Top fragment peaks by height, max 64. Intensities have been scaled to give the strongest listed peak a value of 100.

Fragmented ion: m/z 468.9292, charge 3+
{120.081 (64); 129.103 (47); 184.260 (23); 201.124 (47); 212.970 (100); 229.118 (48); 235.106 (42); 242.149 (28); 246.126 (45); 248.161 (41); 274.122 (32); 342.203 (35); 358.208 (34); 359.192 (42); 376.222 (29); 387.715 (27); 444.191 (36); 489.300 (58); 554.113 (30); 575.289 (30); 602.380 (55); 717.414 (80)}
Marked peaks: 248.161 y2 | 376.222 y3 | 489.300 y4 | 602.380 y5 | 717.414 y6 | 274.122 b2 | 575.289 b5 | 129.103 y1-H2O | 358.208 y3-H2O | 359.192 y3-NH3 | 444.191 b4-H2O | 246.126 a2 | 201.124 LD-CO internal | 229.118 LD internal | 242.149 IQ internal | 342.203 LLD internal
Best hit: C(+71.04)VSTLLDLIQTK
Confidence: confident
Also possible: n/a
Modifications: propionamide on C1
Elemental formula: C61H109N15O20S
Monoisotopic mass: 1403.7694 Da
Precursor error: -2.6 ppm
Share of listed intensity explained: 71%
Bonds covered: 7 of 11
Precursor neutral mass: 1403.766 Da
Stretches of unproven order: C1-V2, S3-L5, T11-K12

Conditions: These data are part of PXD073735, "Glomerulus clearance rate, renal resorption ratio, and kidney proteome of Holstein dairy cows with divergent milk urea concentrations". The biological material was derived from Bos taurus. Conditions of this sample: strain: German Holstein; material: kidney cortex and medulla; medium: total mixed ration, 15% crude protein. Enzyme used for proteolysis: trypsin. Note that the instrument was Q Exactive HF.